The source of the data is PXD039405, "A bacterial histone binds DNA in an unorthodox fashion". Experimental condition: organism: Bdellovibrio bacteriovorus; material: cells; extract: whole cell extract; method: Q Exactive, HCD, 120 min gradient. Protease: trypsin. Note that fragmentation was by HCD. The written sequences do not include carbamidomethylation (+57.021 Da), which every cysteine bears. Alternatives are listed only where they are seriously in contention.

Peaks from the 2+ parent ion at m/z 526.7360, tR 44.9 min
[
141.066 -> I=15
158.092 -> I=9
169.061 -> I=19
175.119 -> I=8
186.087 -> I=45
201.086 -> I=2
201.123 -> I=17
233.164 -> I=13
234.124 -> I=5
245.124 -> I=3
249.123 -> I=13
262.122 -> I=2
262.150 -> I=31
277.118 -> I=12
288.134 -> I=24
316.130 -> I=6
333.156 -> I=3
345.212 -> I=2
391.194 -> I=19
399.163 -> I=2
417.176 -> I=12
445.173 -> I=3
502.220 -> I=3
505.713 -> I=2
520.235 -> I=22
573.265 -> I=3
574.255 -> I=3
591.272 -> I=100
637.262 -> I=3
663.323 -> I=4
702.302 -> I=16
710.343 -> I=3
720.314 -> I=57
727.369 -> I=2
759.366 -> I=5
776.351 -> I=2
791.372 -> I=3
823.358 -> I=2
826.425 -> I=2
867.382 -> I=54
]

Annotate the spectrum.
* 175.12 = y1
* 262.15 = y2
* 391.19 = y3
* 520.24 = y4
* 591.27 = y5
* 720.31 = y6
* 867.38 = y7
* 186.09 = b2
* 333.16 = b3
* 245.12 = y2-NH3
* 502.22 = y4-H2O
* 573.27 = y5-H2O
* 702.30 = y6-H2O
* 169.06 = b2-NH3
* 316.13 = b3-NH3
* 445.17 = b4-NH3
* 158.09 = a2
* 201.09 = int(EA)
* 249.12 = int(FE-CO)
* 277.12 = int(FE)

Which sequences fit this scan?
{"ANFEAEESR": "99%"}

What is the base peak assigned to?
Ion: y5. m/z: 591.272. Corresponds to the last 5 residues (AEESR), charge 1+.

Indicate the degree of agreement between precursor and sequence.
Calculated m/z 526.7358 implies an error of +0.4 ppm.

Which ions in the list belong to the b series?
b2 and b3.